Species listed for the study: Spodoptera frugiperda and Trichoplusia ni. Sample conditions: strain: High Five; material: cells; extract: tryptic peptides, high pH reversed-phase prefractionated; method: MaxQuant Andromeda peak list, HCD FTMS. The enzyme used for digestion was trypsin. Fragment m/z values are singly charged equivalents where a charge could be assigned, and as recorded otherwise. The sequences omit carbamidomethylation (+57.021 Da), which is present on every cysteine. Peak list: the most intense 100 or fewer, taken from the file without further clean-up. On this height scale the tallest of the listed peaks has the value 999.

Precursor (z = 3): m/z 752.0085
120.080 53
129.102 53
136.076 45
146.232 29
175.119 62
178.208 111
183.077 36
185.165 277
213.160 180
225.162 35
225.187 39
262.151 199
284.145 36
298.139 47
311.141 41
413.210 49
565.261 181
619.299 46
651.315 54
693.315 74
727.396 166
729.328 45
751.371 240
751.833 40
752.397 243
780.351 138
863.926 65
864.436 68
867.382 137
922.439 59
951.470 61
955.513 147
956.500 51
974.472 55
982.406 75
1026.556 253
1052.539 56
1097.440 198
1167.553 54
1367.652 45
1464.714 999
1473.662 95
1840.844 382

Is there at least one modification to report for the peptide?
No.

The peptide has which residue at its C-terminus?
R, that is, arginine.

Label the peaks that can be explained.
175.119,y1
225.162,b2-NH3
262.151,y2
565.261,y5
693.315,y6
727.396,b7
729.328,b14-NH3 2+
780.351,y7
867.382,y8
955.513,b9
982.406,y9
1026.556,b10
1097.440,y10

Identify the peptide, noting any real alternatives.
KLLEGGEIDAMDDSSQTSDSR, probability 0.99

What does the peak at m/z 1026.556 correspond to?
Ion: b10. m/z: 1026.556. Corresponds to the first 10 residues (KLLEGGEIDA), charge 1+.

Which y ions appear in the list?
y1, y2, y5, y6, y7, y8, y9 and y10.